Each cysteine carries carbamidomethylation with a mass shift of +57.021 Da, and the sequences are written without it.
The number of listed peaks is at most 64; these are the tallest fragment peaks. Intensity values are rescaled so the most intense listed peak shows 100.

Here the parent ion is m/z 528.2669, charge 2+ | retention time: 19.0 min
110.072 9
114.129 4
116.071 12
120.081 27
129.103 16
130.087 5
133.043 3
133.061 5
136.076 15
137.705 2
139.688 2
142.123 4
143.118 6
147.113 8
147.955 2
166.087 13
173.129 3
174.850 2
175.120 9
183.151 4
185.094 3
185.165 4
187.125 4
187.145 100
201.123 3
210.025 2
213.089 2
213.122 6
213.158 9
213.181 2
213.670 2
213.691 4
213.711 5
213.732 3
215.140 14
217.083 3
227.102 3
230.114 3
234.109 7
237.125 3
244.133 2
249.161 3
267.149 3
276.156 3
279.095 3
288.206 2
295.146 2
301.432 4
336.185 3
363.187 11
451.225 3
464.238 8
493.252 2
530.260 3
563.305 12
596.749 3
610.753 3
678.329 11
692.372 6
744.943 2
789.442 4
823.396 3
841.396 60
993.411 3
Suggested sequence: TIYDVTSEK
Assignment confidence: 0.99
Close rivals: n/a
Modified residues: none
Calculated monoisotopic mass: 1054.5183 Da
Intensity explained: 55%
Measured neutral mass: 1054.519 Da
Residues the ladder does not order: T1-I2
Fragment assignments:
- a2, 187.145
- y7, 841.396
- y1-H2O, 129.103
- imm Y, 136.076
- b2, 215.140
- y5, 563.305
- y6, 678.329
- y3, 363.187
- y1, 147.113
- y4, 464.238
- y1-NH3, 130.087
- y2, 276.156
- int. VT-CO, 173.129
- int. SE, 217.083
- int. VT, 201.123

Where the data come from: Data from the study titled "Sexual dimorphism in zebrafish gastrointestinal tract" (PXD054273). The sample analysed here came from Danio rerio. The sample: material: gastrointestinal tract. The peptides result from digestion with trypsin. Instrument: Q Exactive HF, HCD.